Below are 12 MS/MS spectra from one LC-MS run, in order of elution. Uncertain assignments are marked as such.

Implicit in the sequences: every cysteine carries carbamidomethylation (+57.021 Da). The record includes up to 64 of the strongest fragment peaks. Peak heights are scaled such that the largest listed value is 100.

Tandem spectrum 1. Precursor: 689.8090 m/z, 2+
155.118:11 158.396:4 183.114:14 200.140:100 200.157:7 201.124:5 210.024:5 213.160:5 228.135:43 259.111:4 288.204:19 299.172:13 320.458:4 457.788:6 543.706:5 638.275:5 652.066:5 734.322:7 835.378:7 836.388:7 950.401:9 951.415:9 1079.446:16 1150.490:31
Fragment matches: 288.204 y2 | 734.322 y6 | 835.378 y7 | 950.401 y8 | 1079.446 y9 | 1150.490 y10 | 228.135 b2 | 299.172 b3 | 200.140 a2 | 836.388 y7 iso1
Possible peptides:
1. NIAEDTSDEDLR picked at isotope +1	99%

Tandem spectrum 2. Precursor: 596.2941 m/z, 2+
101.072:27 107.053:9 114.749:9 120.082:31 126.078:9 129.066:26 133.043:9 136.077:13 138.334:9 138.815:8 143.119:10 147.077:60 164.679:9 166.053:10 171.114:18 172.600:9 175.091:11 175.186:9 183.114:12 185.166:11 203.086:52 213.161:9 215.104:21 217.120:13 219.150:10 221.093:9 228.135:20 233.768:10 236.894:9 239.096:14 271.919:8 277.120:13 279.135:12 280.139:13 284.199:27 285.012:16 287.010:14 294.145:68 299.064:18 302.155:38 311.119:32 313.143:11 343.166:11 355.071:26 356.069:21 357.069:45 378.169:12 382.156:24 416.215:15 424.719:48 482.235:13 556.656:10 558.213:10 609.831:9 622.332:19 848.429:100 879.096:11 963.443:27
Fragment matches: 622.332 y5 | 848.429 y7 | 424.719 y7^2 | 482.235 y8^2 | 129.066 b2 | 228.135 b3 | 343.166 b4 | 101.072 a2 | 120.082 imm. F
Possible peptides:
1. GAVDPETQAFR picked at isotope +1	45%

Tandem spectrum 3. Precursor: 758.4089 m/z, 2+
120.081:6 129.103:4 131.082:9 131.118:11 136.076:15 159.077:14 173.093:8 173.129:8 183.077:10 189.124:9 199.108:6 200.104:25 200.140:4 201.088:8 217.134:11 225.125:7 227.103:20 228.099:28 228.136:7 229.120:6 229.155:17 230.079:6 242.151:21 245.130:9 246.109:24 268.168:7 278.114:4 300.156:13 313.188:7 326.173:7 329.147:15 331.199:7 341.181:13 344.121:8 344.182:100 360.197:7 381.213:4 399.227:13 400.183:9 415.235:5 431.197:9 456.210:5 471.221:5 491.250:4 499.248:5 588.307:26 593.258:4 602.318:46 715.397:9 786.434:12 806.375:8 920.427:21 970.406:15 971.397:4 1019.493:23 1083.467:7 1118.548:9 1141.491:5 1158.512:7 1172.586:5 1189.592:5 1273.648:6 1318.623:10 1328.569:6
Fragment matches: 602.318 y5 | 715.397 y6 | 786.434 y7 | 1273.648 y12 | 242.151 b2 | 129.103 y1-H2O | 225.125 b2-NH3 | 326.173 b3-NH3
Possible peptides:
1. LQTTDAVAIPTQEK picked at isotope +1	80%

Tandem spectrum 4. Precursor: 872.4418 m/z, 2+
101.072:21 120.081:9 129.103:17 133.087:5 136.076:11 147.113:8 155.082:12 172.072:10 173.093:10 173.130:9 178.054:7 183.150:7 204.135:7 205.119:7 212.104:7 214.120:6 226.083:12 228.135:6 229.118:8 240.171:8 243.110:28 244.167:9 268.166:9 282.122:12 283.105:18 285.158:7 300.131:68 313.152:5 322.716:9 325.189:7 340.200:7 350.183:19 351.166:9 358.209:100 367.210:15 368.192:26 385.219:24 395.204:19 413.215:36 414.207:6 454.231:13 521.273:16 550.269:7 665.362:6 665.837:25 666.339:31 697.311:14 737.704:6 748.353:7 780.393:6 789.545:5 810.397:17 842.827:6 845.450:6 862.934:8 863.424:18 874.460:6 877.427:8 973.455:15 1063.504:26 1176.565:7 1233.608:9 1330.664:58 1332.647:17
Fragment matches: 147.113 y1 | 204.135 y2 | 358.209 y4 | 521.273 y5 | 1063.504 y11 | 1233.608 y13 | 1330.664 y14 | 665.837 y14^2 | 243.110 b2 | 300.131 b3 | 413.215 b4 | 129.103 y1-H2O | 340.200 y4-H2O | 226.083 b2-NH3 | 282.122 b3-H2O | 283.105 b3-NH3 | 395.204 b4-H2O | 550.269 b6-NH3 | 101.072 a1 | 385.219 a4 | 862.934 prec-H2O^2 | 863.424 prec-NH3^2 | 155.082 internal PG | 172.072 internal NG | 212.104 internal PGG | 228.135 internal GIG | 268.166 internal GLP | 285.158 internal NGL | 325.189 internal GLPG | 454.231 internal PGIGE | 136.076 imm. Y | 666.339 y14^2 iso1
Possible peptides:
1. QNGLPGIGEGGELYPGGK picked at isotope +1	99%

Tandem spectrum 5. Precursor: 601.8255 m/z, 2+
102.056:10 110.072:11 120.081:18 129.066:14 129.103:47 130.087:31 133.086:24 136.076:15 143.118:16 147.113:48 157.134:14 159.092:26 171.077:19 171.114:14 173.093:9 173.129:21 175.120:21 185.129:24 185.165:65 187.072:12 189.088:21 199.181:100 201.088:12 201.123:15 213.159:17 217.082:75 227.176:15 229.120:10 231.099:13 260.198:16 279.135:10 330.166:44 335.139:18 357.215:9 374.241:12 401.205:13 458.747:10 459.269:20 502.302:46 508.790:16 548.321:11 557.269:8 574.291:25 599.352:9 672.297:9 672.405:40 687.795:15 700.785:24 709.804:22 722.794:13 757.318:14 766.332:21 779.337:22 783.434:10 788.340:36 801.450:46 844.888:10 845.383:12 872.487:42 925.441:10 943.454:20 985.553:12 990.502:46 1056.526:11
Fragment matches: 147.113 y1 | 260.198 y2 | 374.241 y3 | 502.302 y5 | 672.405 y7 | 801.450 y8 | 872.487 y9 | 217.082 b2 | 330.166 b3 | 401.205 b4 | 129.103 y1-H2O | 130.087 y1-NH3 | 357.215 y3-NH3 | 783.434 y8-H2O | 189.088 a2 | 102.056 imm. E
Possible peptides:
1. TDLAEAVGANLK picked at isotope +1	99%

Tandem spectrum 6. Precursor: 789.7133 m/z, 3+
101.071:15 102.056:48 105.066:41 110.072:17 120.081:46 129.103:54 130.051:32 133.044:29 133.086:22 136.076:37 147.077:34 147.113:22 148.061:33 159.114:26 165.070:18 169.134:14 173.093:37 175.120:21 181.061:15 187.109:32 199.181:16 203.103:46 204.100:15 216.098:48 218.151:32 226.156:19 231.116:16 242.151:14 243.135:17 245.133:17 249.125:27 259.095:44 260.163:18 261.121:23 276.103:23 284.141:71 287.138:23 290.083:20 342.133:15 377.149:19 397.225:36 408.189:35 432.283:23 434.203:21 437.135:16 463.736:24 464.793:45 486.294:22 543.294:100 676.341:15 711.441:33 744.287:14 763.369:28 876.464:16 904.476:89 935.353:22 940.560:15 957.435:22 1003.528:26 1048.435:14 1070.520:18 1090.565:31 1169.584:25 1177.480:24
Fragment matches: 147.113 y1 | 218.151 y2 | 432.283 y4 | 904.476 y9 | 1003.528 y10 | 1090.565 y11 | 249.125 b2 | 434.203 b4 | 935.353 b8 | 1048.435 b9 | 1177.480 b10 | 129.103 y1-H2O | 231.116 b2-H2O | 744.287 internal PEDCIE | 102.056 imm. E | 120.081 imm. F | 133.044 imm. C(cam)
Possible peptides:
1. FTANPEDCIEVSVDGSNVTIAK picked at isotope +1	99%

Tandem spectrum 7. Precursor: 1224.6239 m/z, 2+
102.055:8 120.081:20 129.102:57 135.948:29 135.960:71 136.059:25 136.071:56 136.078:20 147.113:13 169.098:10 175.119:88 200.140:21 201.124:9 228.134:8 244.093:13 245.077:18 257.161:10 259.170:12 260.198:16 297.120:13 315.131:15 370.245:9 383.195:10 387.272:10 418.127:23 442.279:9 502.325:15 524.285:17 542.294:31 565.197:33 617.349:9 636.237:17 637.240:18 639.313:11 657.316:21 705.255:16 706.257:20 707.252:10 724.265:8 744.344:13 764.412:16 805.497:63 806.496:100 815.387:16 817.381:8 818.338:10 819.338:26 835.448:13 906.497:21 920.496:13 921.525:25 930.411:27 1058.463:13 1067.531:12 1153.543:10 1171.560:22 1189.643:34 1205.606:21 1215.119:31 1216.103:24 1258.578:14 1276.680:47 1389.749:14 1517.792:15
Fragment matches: 147.113 y1 | 260.198 y2 | 502.325 y4 | 617.349 y5 | 764.412 y6 | 835.448 y7 | 906.497 y8 | 1189.643 y11 | 1276.680 y12 | 1389.749 y13 | 1517.792 y15 | 244.093 b2 | 315.131 b3 | 542.294 b5 | 657.316 b6 | 744.344 b7 | 815.387 b8 | 930.411 b9 | 1058.463 b11 | 1171.560 b12 | 1258.578 b13 | 129.102 y1-H2O | 297.120 b3-H2O | 524.285 b5-H2O | 639.313 b6-H2O | 1153.543 b12-H2O | 102.055 a1 | 1215.119 prec-H2O^2 | 120.081 imm. F
Possible peptides:
1. ENAKVDSADGAISPSVAAFDELLK picked at isotope +1	99%

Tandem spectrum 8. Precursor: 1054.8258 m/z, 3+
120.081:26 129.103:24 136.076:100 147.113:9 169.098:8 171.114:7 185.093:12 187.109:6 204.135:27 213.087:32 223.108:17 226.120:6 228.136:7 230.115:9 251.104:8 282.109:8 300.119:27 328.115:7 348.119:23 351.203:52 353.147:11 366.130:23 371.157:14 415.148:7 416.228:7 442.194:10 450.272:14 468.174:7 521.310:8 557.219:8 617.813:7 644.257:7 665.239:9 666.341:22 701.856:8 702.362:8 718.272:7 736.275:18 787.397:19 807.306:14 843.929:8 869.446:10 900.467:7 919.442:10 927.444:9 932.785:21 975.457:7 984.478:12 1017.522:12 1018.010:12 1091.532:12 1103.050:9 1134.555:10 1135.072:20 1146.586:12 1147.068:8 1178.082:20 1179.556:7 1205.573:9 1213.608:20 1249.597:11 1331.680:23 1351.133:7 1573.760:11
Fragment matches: 147.113 y1 | 204.135 y2 | 351.203 y3 | 450.272 y4 | 521.310 y5 | 869.446 y8 | 984.478 y9 | 617.813 y11^2 | 1331.680 y12 | 666.341 y12^2 | 701.856 y13^2 | 1573.760 y15 | 787.397 y15^2 | 843.929 y16^2 | 900.467 y17^2 | 1017.522 y19^2 | 1134.555 y21^2 | 1178.082 y22^2 | 1213.608 y23^2 | 932.785 y27^3 | 251.104 b2 | 366.130 b3 | 665.239 b6 | 736.275 b7 | 807.306 b8 | 129.103 y1-H2O | 187.109 y2-NH3 | 348.119 b3-H2O | 718.272 b7-H2O | 223.108 a2 | 169.098 internal AP | 171.114 internal LG | 185.093 internal DP-CO | 213.087 internal DP | 230.115 internal SAA | 282.109 internal SDP-H2O | 300.119 internal SDP | 328.115 internal DPD | 371.157 internal PDSA | 415.148 internal SDPD | 442.194 internal PDSAA | 120.081 imm. F | 136.076 imm. Y | 702.362 y13^2 iso1
Possible peptides:
1. YSDPDSAASSFSM[Oxidation]LLGNAPHLDGQYAVFGK picked at isotope +1	99%

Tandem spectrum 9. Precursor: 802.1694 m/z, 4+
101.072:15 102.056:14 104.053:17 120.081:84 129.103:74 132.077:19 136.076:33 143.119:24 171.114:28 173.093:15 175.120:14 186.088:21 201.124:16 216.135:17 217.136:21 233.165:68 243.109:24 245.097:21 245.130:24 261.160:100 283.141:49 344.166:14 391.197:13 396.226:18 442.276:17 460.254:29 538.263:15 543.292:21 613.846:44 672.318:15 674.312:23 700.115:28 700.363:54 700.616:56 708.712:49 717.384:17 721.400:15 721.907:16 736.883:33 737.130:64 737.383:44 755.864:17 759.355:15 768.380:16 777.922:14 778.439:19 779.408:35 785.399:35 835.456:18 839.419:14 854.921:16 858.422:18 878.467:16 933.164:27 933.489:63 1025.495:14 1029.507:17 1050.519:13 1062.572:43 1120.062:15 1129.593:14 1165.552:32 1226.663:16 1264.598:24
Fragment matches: 175.120 y1 | 460.254 y4 | 717.384 y6 | 1226.663 y11 | 613.846 y11^2 | 721.400 y13^2 | 835.456 y15^2 | 1062.572 y19^2 | 708.712 y19^3 | 1120.062 y20^2 | 933.164 y25^3 | 700.115 y25^4 | 736.883 y26^4 | 261.160 b2 | 700.363 y6-NH3 | 1029.507 b18-H2O^2 | 233.165 a2 | 283.141 internal PGQ | 396.226 internal PGQL | 674.312 internal PGQLYD | 101.072 imm. Q | 102.056 imm. E | 120.081 imm. F | 136.076 imm. Y | 721.907 y13^2 iso1 | 737.130 y26^4 iso1 | 737.383 y26^4 iso2
Possible peptides:
1. LFFPGQLYDPEDLDISKPVAELEKPTSR picked at isotope +1	90%

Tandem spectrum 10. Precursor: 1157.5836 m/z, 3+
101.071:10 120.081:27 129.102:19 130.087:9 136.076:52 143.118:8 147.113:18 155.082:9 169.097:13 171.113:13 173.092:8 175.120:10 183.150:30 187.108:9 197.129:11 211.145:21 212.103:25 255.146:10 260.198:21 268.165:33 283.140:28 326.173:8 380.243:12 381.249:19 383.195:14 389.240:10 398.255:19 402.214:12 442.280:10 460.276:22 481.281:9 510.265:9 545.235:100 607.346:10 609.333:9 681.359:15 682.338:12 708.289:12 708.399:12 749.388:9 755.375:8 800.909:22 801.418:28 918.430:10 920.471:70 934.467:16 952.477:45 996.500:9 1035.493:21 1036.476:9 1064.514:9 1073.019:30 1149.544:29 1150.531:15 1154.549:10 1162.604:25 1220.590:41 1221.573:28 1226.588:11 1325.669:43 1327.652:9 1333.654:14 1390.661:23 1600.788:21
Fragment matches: 147.113 y1 | 260.198 y2 | 389.240 y3 | 460.276 y4 | 607.346 y5 | 708.399 y6 | 920.471 y8 | 1035.493 y9 | 1149.544 y10 | 1220.590 y11 | 1333.654 y12 | 1390.661 y13 | 800.909 y15^2 | 1073.019 y21^2 | 1154.549 y22^2 | 481.281 b6 | 609.333 b8 | 952.477 b11 | 1162.604 b13 | 1325.669 b14 | 130.087 y1-NH3 | 1064.514 y21-NH3^2 | 934.467 b11-H2O | 129.102 a2 | 143.118 internal LG-CO | 155.082 internal GP | 171.113 internal LG | 183.150 internal PL-CO | 211.145 internal PL | 212.103 internal GGP | 268.165 internal GPL | 283.140 internal PGGA | 326.173 internal LDP | 381.249 internal PLGL | 383.195 internal DPLG | 545.235 internal PGGAFD | 120.081 imm. F | 136.076 imm. Y | 801.418 y15^2 iso1
Possible peptides:
1. VGGGPLGADLDPIYPGGAFDPLGLANDPDTFAELK picked at isotope +1	99%

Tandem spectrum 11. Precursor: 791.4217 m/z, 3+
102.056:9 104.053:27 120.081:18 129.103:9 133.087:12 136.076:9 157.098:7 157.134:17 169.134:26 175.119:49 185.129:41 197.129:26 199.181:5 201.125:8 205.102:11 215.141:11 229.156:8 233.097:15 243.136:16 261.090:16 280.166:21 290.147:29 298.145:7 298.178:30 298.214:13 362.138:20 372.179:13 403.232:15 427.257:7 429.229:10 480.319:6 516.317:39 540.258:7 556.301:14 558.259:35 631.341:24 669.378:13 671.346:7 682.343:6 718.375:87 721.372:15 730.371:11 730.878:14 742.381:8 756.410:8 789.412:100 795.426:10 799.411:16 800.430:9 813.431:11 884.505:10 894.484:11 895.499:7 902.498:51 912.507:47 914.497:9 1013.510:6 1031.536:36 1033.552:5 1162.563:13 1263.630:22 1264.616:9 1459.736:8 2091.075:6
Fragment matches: 175.119 y1 | 290.147 y2 | 403.232 y3 | 516.317 y4 | 631.341 y5 | 718.375 y6 | 789.412 y7 | 902.498 y8 | 1031.536 y9 | 1162.563 y10 | 1263.630 y11 | 1459.736 y13 | 730.371 y13^2 | 185.129 b2 | 298.214 b3 | 427.257 b4 | 556.301 b5 | 669.378 b6 | 756.410 b7 | 813.431 b8 | 912.507 b9 | 721.372 y13-H2O^2 | 799.411 y15-H2O^2 | 795.426 b8-H2O | 894.484 b9-H2O | 157.134 a2 | 884.505 a9 | 129.103 internal GV-CO | 157.098 internal GV | 169.134 internal VP-CO | 197.129 internal VP | 201.125 internal LS | 205.102 internal TM-CO | 215.141 internal LE-CO | 233.097 internal TM | 243.136 internal LE | 261.090 internal ME | 280.166 internal PVT-H2O | 298.178 internal PVT | 362.138 internal TME | 372.179 internal LEE | 558.259 internal PVTME | 671.346 internal PVTMEI | 102.056 imm. E | 104.053 imm. M | 730.878 y13^2 iso1
Possible peptides:
1. ALLEELSGVPVTMEIASDLLDR picked at isotope +1	99%

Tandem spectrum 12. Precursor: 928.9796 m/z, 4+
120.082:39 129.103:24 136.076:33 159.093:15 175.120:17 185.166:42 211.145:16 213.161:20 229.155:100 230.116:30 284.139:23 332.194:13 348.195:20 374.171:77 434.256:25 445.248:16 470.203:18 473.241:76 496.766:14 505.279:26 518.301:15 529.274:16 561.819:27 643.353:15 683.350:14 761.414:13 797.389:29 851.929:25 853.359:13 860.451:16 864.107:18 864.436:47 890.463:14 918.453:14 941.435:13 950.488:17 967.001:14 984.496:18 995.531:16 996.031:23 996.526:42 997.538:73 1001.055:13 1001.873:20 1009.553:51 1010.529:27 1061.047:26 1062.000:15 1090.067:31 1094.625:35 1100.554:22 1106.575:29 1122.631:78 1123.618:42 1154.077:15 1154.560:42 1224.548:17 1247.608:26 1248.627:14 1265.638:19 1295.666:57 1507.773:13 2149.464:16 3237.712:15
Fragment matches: 332.194 y4 | 950.488 y9 | 1106.575 y11 | 967.001 y19^2 | 995.531 y20^2 | 1061.047 y21^2 | 1154.077 y23^2 | 1295.666 y25^2 | 864.107 y25^3 | 213.161 b2 | 1009.553 b9 | 505.279 b9^2 | 1122.631 b10 | 561.819 b10^2 | 890.463 b16^2 | 129.103 y1-H2O | 1247.608 y13-NH3 | 496.766 b9-NH3^2 | 185.166 a2 | 470.203 internal PWGE | 120.082 imm. F | 159.093 imm. W | 864.436 y25^3 iso1 | 996.031 y20^2 iso1 | 996.526 y20^2 iso2
Possible peptides:
1. IVSDRNPLNLPWGEMGVDLVIEGTGVFVDKEGAGK picked at isotope +1	90%

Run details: The sample was taken from Marchantia polymorpha. The study sets up miniTurbo-based proximity biotin labelling in the liverwort Marchantia polymorpha, using the plasma membrane SNARE proteins MpSYP12A and MpSYP13B as baits. Streptavidin pulldowns are compared with a Myc co-immunoprecipitation approach to identify candidate interactors of each SNARE. Enzyme used for proteolysis: trypsin. How were the spectra acquired? On Q Exactive, using HCD.